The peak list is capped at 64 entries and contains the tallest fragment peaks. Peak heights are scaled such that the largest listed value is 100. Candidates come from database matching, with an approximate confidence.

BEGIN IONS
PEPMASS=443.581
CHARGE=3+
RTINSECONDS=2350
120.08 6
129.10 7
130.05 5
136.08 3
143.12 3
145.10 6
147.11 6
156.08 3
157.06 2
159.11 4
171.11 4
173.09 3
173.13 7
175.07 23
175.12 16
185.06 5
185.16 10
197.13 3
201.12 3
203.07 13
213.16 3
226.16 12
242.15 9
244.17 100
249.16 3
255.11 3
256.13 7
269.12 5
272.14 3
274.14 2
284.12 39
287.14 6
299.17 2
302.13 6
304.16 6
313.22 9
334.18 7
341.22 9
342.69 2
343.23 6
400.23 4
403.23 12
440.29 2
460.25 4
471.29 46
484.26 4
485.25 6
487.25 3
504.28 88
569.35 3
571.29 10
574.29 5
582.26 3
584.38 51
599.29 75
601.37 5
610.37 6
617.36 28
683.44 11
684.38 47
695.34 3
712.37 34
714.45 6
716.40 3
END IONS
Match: DRVGGNIITVER (0.99)
Formula: C55H97N19O19; Bond coverage: 8 of 11; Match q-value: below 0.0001; From protein: Protoporphyrinogen oxidase (KIW84_064321, A0A9D5A5Z7); Measured neutral mass: 1327.721 Da; Order not fixed by the main ion series: D1-R2, V3-G5
Peak labels: [(175.12, "y(1)"), (255.11, "b(2)-17"), (272.14, "b(2)"), (287.14, "y(2)-17"), (304.16, "y(2)"), (341.22, "internal-NII"), (403.23, "y(3)"), (485.25, "b(5)"), (487.25, "y(4)-17"), (504.28, "y(4)"), (571.29, "a(6)"), (582.26, "b(6)-17"), (599.29, "b(6)"), (617.36, "y(5)"), (684.38, "a(7)"), (695.34, "b(7)-17"), (712.37, "b(7)")]
Apparently also in the isolation window: DSVIGAVPK, charge 2, m/z 443.26; its peaks: y(1) 147.11, b(2) 203.07, y(2) 244.17, b(3) 302.13, y(3) 343.23, y(5) 471.29, y(6) 584.38, y(7) 683.44

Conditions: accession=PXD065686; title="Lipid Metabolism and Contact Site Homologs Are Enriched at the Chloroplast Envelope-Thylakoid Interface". The sample material stems from Lathyrus oleraceus. Conditions of this sample: material: chloroplast membrane fraction; extract: sucrose gradient membrane fraction, in-gel tryptic digest. Digestion of the proteins employed trypsin. For these measurements the instrument was Orbitrap Eclipse.